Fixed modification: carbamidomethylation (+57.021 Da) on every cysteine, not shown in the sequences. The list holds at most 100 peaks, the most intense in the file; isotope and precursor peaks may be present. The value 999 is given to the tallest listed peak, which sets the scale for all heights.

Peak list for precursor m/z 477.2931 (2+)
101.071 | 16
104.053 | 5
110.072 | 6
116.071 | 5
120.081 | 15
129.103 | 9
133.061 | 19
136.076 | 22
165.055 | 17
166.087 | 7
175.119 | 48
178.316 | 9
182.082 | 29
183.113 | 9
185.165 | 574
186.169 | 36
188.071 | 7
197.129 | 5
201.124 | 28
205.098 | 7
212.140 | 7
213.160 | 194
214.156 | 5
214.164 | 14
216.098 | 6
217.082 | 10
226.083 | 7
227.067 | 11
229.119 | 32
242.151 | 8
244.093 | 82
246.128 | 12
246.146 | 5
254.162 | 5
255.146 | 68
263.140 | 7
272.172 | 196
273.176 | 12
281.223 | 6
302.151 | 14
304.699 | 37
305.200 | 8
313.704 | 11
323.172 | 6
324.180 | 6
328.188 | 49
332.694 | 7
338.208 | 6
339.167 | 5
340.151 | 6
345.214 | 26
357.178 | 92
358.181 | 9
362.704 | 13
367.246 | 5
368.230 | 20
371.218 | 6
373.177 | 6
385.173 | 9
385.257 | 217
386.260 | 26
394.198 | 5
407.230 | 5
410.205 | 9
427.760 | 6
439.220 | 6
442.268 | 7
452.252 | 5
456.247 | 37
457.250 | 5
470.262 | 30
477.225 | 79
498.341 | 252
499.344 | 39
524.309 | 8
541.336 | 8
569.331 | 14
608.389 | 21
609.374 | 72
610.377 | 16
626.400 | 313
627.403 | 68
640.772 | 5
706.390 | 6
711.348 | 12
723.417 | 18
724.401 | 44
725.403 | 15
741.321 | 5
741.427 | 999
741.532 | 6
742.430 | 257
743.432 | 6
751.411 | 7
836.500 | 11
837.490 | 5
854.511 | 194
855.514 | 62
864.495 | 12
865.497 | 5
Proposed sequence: VLDQILPR (almost certain, 99%)
Formula: C43H76N12O12
Theoretical neutral mass: 952.5706 Da
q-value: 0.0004
Source protein: Kallistatin (SERPINA4, P29622)
Protein positions: 328-335
Species: Homo sapiens
Precursor neutral mass: 952.572 Da
Cleavage: one end was not made by the enzyme
Residues whose order the peaks leave open: none
Interpreted peaks:
175.119	y1
272.172	y2
385.257	y3
498.341	y4
626.400	y5
313.704	y5^2+
741.427	y6
371.218	y6^2+
854.511	y7
427.760	y7^2+
213.160	b2
328.188	b3
456.247	b4
569.331	b5
254.162	y2-H2O
255.146	y2-NH3
367.246	y3-H2O
368.230	y3-NH3
609.374	y5-NH3
723.417	y6-H2O
724.401	y6-NH3
362.704	y6-NH3^2+
836.500	y7-H2O
837.490	y7-NH3
439.220	b4-NH3
185.165	a2
541.336	a5
201.124	int(LD-CO)
214.156	int(QI-CO)
216.098	int(DQ-CO)
229.119	int(LD)
242.151	int(QI)
244.093	int(DQ)
357.178	int(LDQ)
470.262	int(LDQI)
101.071	imm. Q
186.169	a2 isotope
214.164	b2 isotope
273.176	y2 isotope
358.181	int(LDQ) isotope
386.260	y3 isotope
457.250	b4 isotope
499.344	y4 isotope
610.377	y5-NH3 isotope
627.403	y5 isotope
725.403	y6-NH3 isotope
742.430	y6 isotope
743.432	y6 2nd isotope
855.514	y7 isotope

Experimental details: In terms of species, the sample is from Homo sapiens. Proteins were subjected to digestion with chymotrypsin. Fragmentation was done with HCD.